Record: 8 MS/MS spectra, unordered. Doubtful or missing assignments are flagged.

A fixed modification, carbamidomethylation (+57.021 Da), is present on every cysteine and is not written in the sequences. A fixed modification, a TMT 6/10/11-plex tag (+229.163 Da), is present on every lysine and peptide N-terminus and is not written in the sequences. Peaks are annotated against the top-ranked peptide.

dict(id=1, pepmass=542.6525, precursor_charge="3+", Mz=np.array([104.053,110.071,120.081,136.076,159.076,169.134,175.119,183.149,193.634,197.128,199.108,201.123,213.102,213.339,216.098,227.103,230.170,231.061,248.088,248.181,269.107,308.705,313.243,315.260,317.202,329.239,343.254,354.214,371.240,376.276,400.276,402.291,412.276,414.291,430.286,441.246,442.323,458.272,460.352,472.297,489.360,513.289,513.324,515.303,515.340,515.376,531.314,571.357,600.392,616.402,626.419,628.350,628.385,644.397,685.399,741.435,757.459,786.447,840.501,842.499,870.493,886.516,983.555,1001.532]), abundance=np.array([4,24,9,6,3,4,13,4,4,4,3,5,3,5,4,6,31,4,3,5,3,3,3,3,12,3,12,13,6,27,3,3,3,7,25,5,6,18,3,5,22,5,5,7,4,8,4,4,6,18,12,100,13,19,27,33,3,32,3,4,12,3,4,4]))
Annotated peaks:
175.119,y1
371.240,y3
458.272,y4
571.357,y5
685.399,y7
786.447,y8
317.202,b1
513.324,b3
628.350,b4
741.435,b5
840.501,b6
354.214,y3-NH3
441.246,y4-NH3
159.076,int TG
169.134,int PV-CO
197.128,int PV
201.123,int VT
216.098,int TGG
230.170,whole tag
Sequence: SPVDIVTGGISPVR [confident]
Intensity explained: 49%; Order not shown by the fragments: P2-V3, P12-V13

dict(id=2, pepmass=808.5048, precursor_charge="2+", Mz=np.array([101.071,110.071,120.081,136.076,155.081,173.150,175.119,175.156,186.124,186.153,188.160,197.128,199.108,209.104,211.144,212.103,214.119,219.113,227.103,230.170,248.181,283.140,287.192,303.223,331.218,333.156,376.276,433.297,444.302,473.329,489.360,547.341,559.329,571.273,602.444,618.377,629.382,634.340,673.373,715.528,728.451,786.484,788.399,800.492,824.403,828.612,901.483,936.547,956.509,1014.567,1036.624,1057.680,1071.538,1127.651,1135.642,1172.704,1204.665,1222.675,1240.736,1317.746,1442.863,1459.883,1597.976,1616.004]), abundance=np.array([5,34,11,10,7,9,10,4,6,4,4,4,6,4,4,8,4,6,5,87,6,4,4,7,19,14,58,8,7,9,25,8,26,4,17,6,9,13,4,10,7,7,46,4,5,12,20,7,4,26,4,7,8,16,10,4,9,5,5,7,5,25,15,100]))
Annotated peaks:
376.276,y1
489.360,y2
602.444,y3
715.528,y4
828.612,y5
1057.680,y7
1172.704,y8
331.218,b1
444.302,b2
559.329,b3
673.373,b4
788.399,b5
901.483,b6
1014.567,b7
1127.651,b8
1240.736,b9
303.223,a1
1616.004,prec
230.170,whole tag
Sequence: TLDNDILLIK [confident]
Intensity explained: 58%; Order not shown by the fragments: none

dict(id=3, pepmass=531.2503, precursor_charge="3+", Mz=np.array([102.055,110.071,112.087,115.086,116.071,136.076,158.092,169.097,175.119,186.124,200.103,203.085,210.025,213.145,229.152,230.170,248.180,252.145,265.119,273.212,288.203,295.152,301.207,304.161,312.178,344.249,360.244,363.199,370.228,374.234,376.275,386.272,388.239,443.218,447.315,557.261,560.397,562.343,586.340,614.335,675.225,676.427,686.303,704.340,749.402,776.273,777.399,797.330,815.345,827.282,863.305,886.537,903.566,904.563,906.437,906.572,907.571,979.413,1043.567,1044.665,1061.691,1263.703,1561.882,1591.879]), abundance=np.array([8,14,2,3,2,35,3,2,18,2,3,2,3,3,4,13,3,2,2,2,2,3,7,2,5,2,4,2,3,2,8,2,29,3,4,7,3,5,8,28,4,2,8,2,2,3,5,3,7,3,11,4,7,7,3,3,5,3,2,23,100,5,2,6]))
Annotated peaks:
175.119,y1
312.178,y2
443.218,y3
557.261,y4
686.303,y5
815.345,y6
301.207,b1
388.239,b2
614.335,b4
777.399,b5
906.437,b6
158.092,y1-NH3
295.152,y2-NH3
797.330,y6-H2O
370.228,b2-H2O
273.212,a1
360.244,a2
586.340,a4
749.402,a5
102.055,imm. E
110.071,imm. H
112.087,imm. R-NH3
136.076,imm. Y
230.170,whole tag
Sequence: ASPEYEENMHR [confident]
Intensity explained: 47%; Order not shown by the fragments: P3-E4

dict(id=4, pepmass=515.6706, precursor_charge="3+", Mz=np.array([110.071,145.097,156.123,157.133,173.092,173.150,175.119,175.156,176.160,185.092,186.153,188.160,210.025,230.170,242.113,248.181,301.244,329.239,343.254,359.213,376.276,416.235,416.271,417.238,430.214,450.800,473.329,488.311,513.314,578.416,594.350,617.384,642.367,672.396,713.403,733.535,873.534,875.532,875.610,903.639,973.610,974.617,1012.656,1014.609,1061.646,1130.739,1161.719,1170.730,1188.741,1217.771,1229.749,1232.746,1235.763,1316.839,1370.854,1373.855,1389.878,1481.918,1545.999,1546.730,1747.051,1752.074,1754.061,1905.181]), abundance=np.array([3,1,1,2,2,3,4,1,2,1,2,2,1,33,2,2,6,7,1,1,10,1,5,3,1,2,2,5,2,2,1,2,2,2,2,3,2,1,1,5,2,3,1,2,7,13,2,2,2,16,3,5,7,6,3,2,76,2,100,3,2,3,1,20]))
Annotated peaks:
376.276,y1
733.535,y2
903.639,y4
329.239,b1
416.271,b2
642.367,b4
713.403,b5
301.244,a1
230.170,whole tag
Sequence: VSPEAVKK [probable]
Intensity explained: 18%; Order not shown by the fragments: P3-E4

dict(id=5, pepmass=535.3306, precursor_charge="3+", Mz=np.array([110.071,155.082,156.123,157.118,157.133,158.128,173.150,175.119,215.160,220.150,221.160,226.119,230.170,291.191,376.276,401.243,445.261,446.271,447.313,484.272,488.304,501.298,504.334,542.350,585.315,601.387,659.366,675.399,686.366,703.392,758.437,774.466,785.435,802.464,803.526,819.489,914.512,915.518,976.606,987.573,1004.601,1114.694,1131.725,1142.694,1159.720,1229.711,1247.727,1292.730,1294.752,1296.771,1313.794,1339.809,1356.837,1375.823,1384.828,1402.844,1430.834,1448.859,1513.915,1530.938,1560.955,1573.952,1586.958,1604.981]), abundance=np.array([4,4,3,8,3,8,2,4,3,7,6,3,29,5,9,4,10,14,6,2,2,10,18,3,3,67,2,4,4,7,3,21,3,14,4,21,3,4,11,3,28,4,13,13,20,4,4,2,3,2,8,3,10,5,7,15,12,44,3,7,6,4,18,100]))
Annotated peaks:
376.276,y1
803.526,y5
1159.720,y9
445.261,b2
1142.694,y9-NH3
230.170,whole tag
Sequence: TNTLAAQSVIK [possible]

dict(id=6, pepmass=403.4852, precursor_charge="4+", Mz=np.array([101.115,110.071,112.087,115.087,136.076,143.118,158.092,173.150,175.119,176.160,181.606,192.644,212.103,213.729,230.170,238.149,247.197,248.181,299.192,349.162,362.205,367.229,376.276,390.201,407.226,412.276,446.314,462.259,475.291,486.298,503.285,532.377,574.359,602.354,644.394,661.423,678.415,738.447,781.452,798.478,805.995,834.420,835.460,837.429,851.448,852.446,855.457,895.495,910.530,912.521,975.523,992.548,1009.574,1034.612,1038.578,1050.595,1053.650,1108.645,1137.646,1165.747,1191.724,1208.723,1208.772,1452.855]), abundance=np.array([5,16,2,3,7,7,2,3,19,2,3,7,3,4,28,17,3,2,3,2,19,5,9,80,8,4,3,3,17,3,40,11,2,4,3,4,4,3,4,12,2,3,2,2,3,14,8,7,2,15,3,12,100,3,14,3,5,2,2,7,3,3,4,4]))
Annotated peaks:
175.119,y1
532.377,y2
661.423,y3
798.478,y4
912.521,y5
1009.574,y6
1108.645,y7
390.201,b1
503.285,b2
602.354,b3
158.092,y1-NH3
644.394,y3-NH3
781.452,y4-NH3
895.495,y5-NH3
992.548,y6-NH3
362.205,a1
475.291,a2
574.359,a3
212.103,int PN
349.162,int PNH
835.460,int PNHEK
110.071,imm. H
112.087,imm. R-NH3
230.170,whole tag
Sequence: CIVPNHEKR [confident]
Intensity explained: 68%; Order not shown by the fragments: none

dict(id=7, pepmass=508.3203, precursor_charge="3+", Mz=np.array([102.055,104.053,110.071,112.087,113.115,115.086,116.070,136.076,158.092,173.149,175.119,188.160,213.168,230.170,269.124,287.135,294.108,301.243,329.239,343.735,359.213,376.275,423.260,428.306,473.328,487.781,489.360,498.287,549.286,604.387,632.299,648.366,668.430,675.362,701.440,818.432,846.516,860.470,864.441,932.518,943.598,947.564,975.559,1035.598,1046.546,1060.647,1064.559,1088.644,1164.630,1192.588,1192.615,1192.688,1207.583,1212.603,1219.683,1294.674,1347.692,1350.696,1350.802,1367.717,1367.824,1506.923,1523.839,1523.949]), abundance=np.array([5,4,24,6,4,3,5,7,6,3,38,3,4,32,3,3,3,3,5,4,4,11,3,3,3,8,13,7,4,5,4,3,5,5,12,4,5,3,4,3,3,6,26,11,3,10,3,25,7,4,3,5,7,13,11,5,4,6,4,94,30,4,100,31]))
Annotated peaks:
376.275,y1
489.360,y2
604.387,y3
701.440,y4
329.239,b1
428.306,b2
668.430,b4-NH3
301.243,a1
110.071,imm. H
112.087,imm. R-NH3
230.170,whole tag
Sequence: VVTRHPDLK [probable]
Intensity explained: 17%; Order not shown by the fragments: T3-H5

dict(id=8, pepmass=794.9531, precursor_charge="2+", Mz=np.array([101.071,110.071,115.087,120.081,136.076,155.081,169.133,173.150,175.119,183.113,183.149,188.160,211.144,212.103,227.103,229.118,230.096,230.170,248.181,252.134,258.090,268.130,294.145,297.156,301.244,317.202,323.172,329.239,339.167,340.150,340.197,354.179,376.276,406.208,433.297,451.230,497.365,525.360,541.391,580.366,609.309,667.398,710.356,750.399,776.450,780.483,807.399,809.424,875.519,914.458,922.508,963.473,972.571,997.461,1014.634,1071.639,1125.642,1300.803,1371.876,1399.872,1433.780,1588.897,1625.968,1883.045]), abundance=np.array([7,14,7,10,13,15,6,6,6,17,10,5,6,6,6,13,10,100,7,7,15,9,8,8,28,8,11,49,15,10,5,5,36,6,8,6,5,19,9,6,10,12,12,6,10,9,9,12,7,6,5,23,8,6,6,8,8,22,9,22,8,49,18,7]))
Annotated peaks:
376.276,y1
433.297,y2
580.366,y3
667.398,y4
780.483,y5
317.202,b1
609.309,b3
710.356,b4
809.424,b5
922.508,b6
1588.897,prec
120.081,imm. F
136.076,imm. Y
230.170,whole tag
Sequence: SYETVLSFGK [confident]
Intensity explained: 35%; Order not shown by the fragments: Y2-E3

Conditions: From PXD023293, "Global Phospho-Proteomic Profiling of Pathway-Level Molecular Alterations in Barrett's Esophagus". Sample source (organism): Homo sapiens. Cleavage enzyme: trypsin. The instrument was Q Exactive HF-X. Charge deconvolution was applied to those fragments whose charge was readable.